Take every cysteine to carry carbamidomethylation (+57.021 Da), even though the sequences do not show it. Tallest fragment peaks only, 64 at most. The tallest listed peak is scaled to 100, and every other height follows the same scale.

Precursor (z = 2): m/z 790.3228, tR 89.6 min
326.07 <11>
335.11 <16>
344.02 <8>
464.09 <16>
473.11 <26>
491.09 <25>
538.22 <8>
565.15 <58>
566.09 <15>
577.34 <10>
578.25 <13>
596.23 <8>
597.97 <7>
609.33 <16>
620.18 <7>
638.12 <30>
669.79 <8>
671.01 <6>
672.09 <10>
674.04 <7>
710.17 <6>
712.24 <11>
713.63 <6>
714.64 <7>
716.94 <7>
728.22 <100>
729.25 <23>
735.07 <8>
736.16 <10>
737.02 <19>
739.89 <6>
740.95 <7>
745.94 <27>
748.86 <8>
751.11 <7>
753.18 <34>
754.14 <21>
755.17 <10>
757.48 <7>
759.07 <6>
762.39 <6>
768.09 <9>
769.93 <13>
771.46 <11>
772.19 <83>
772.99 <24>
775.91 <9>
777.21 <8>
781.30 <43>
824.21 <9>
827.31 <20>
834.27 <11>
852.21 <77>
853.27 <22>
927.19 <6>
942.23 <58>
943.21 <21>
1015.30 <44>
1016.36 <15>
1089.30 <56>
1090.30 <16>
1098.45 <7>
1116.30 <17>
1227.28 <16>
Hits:
1. [Delta:H(2)C(2)]-DDSFFDVYTECR (confidence 85%)
PTMs: an acetaldehyde adduct on the N-terminus
Bond coverage: 8 of 11
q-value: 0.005
Measured neutral mass: 1578.631 Da
Order not fixed by the main ion series: D1-S3, C11-R12
Matched peaks: 326.07: b3-H2O, 335.11: y2, 344.02: b3, 464.09: y3, 473.11: b4-H2O, 491.09: b4, 565.15: y4, 566.09: y4 isotope, 620.18: b5-H2O, 638.12: b5, 710.17: y5-H2O, 728.22: y5, 729.25: y5 isotope, 753.18: b6, 754.14: b6 isotope, 781.30: precursor-H2O 2+, 824.21: a7, 827.31: y6, 834.27: b7-H2O, 852.21: b7, 853.27: b7 isotope, 942.23: y7, 943.21: y7 isotope, 1015.30: b8, 1016.36: b8 isotope, 1089.30: y8, 1090.30: y8 isotope, 1098.45: b9-H2O, 1116.30: b9

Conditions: Origin (species): Escherichia coli. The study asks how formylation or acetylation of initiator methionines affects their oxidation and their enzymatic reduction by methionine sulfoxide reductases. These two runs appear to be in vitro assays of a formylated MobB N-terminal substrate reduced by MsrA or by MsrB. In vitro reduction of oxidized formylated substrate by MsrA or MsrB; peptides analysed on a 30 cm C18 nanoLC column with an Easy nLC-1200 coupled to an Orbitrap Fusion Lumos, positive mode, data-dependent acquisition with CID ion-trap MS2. Experimental condition: method: C18 nanoLC, Orbitrap Fusion Lumos, positive mode, DDA CID. Digested with trypsin. Frag. method: CID. Fragment m/z values are accurate only to about 0.5.